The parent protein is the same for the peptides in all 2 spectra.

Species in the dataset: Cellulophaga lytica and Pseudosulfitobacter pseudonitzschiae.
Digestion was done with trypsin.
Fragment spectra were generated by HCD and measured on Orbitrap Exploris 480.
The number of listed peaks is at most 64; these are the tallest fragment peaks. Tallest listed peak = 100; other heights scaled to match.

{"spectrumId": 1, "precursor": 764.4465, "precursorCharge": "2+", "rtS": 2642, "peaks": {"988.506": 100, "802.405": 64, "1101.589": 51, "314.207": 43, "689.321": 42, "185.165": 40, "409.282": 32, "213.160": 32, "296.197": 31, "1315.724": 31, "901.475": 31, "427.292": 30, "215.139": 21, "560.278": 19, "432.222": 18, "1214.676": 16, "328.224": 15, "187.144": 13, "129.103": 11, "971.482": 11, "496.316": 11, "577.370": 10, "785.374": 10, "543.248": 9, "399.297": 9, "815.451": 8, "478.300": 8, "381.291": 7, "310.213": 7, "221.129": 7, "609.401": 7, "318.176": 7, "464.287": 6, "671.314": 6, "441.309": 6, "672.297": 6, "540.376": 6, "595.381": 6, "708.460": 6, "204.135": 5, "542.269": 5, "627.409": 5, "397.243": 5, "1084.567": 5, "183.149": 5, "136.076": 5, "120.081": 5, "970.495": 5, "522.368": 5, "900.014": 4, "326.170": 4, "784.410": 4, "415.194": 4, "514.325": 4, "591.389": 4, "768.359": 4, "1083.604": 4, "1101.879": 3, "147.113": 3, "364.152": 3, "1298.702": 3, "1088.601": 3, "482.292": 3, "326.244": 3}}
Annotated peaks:
y1-H2O 129.103
y1 147.113
a2 185.165
internal IT-CO 187.144
y2 204.135
b2 213.160
internal IT 215.139
b3-H2O 296.197
internal ITL-H2O 310.213
b3 314.207
y3 318.176
internal ITL 328.224
a4 399.297
b4-H2O 409.282
y4-NH3 415.194
b4 427.292
y4 432.222
internal ITLL 441.309
b5-H2O 522.368
b5 540.376
y5-NH3 543.248
y5 560.278
b6-H2O 609.401
b6 627.409
y6-H2O 671.314
y6-NH3 672.297
y6 689.321
b7-H2O 708.460
y7-NH3 785.374
y7 802.405
y8 901.475
y9-H2O 970.495
y9-NH3 971.482
y9 988.506
y10-NH3 1084.567
y10 1101.589
y11 1214.676
y12-NH3 1298.702
y12 1315.724
Best hit: VITLLSVLEQNNGK
Match probability: 99%

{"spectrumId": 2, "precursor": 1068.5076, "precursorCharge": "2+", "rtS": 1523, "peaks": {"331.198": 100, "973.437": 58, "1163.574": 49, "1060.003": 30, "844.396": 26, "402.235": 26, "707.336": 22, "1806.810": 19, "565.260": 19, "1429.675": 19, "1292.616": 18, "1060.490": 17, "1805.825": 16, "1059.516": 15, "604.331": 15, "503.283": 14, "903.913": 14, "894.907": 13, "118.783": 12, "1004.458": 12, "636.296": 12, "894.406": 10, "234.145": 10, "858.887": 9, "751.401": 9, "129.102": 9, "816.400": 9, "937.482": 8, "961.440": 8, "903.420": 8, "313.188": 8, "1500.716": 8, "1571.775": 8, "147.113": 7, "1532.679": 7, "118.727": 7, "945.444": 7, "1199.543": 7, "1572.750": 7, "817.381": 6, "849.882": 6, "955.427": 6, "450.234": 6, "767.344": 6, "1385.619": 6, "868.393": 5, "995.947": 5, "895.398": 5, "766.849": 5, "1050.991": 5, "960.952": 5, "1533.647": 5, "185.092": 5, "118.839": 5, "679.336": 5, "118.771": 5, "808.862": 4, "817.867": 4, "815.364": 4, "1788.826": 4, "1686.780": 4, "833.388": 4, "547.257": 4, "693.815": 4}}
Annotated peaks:
y1-H2O 129.102
y1 147.113
internal PS 185.092
y2 234.145
y3-H2O 313.188
y3 331.198
y4 402.235
b4 450.234
y5 503.283
b5-H2O 547.257
b5 565.260
y6 604.331
b6 636.296
b7 707.336
y7 751.401
b13++ 766.849
b13++ isotope 767.344
b14-NH3++ 808.862
a8 816.400
b8 844.396
b15-H2O++ 858.887
b16-H2O++ 894.406
b16-NH3++ 894.907
b16++ 903.420
b16++ isotope 903.913
y8 937.482
a9 945.444
b9-H2O 955.427
y17++ 960.952
b9 973.437
y18-NH3++ 995.947
y18++ 1004.458
precursor-NH3++ 1060.003
y10 1163.574
b11 1199.543
y11 1292.616
b12 1385.619
y12 1429.675
y13 1500.716
b13 1532.679
y15 1686.780
b16 1805.825
Best hit: KSYADAAHEPEWFTTAPSK
Match probability: 99%

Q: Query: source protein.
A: acetyl-CoA C-acetyltransferase (Celly_2417, F0RHG8, Cellulophaga lytica).

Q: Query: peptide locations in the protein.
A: KSYADAAHEPEWFTTAPSK (275-293), VITLLSVLEQNNGK (357-370).

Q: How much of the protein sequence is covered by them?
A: The protein has 391 residues and they cover 33 of them (8%).